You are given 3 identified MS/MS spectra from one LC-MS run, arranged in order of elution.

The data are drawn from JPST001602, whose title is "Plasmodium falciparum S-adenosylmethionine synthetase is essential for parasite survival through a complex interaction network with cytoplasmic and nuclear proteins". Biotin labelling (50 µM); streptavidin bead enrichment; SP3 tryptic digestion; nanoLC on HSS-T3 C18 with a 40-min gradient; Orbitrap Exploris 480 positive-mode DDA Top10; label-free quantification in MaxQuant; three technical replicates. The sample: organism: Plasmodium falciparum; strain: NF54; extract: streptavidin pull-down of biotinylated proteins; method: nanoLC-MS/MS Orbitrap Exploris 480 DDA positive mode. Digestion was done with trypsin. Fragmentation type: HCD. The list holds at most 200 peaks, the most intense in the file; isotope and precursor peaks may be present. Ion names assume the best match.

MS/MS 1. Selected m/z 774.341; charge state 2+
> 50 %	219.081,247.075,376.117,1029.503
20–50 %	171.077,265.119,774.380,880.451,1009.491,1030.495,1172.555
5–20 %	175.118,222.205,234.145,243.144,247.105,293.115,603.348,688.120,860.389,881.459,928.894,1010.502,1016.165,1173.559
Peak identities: a2 = 219.081; int(NK) = 243.144; b2 = 247.075; int(EY-CO) = 265.119; int(EY) = 293.115; b3 = 376.117; y5 = 603.348; y7 = 880.451; y7+i = 881.459; y8 = 1009.491; y8+i = 1010.502; y9 = 1172.555; y9+i = 1173.559
Interpretation: DMEYEYNDVNKK, probability 0.90
Backbone bonds with an ion: 5 of 11
Measured neutral mass: 1546.667 Da
Order not fixed by the main ion series: D1-M2, Y6-N7, D8-K12

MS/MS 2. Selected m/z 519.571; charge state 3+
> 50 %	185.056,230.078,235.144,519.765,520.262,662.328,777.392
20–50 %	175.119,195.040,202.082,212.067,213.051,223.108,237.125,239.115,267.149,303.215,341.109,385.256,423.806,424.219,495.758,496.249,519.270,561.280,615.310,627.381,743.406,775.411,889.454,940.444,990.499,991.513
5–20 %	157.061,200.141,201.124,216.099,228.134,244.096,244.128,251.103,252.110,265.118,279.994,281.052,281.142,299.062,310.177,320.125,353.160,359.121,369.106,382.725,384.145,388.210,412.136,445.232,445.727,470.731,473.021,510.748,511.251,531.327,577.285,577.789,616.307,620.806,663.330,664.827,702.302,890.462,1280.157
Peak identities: a2 = 202.082; b2-H2O = 212.067; b2-NH3 = 213.051; b2 = 230.078; y4^2 = 281.142; y2 = 310.177; int(THN) = 353.160; y6^2 = 388.210; y3 = 424.219; y7^2 = 445.232; y8^2 = 495.758; y4 = 561.280; y9^2 = 577.285; y9^2+i = 577.789; y10^2 = 620.806; y5 = 662.328; y5+i = 663.330; y6 = 775.411; y7 = 889.454; y7+i = 890.462; y8 = 990.499
Interpretation: DNSSYTNITHNYK, probability 0.99
Backbone bonds with an ion: 10 of 12
Measured neutral mass: 1555.691 Da
Order not fixed by the main ion series: D1-N2, Y12-K13

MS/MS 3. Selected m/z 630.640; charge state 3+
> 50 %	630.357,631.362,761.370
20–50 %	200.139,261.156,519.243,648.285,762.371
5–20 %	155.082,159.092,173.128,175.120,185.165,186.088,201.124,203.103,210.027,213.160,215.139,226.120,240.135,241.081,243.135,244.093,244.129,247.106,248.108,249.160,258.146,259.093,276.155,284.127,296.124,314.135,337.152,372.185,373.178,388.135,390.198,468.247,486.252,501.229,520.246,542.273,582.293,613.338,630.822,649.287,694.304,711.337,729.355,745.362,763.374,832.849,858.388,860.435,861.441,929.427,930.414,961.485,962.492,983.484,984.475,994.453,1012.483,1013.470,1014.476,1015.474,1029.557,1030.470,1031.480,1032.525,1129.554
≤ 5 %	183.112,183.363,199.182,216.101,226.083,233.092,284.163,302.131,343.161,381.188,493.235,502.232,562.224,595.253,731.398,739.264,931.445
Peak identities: int(TV-CO) = 173.128; int(TV-H2O) = 183.112; int(VI-CO) = 185.165; int(TV) = 201.124; int(VI) = 213.160; int(IE-CO) = 215.139; int(NE-CO) = 216.101; int(NE-H2O) = 226.083; b2-H2O = 240.135; int(EE-H2O) = 241.081; int(IE) = 243.135; int(NE) = 244.093; y2-NH3 = 244.129; b2 = 258.146; int(EE) = 259.093; y2 = 261.156; int(DIN) = 343.161; y3-H2O = 372.185; y6^2 = 381.188; int(EEE) = 388.135; y3 = 390.198; b4-H2O = 468.247; b4 = 486.252; y4-H2O = 501.229; y4-H2O+i = 502.232; y4 = 519.243; y4+i = 520.246; b5-H2O = 582.293; y5 = 648.285; y5+i = 649.287; b6-H2O = 711.337; y6 = 761.370; y6+i = 762.371; y6+2i = 763.374; b7 = 858.388; y7 = 860.435; y7+i = 861.441; b8 = 929.427; y8 = 961.485; y8+i = 962.492; b9 = 1030.470; b9+i = 1031.480; y9 = 1032.525
Interpretation: EKDINEEATVIEEENK, probability 0.99
Backbone bonds with an ion: 10 of 15
Measured neutral mass: 1888.898 Da
Order not fixed by the main ion series: E1-K2, D3-I4, N5-E7, N15-K16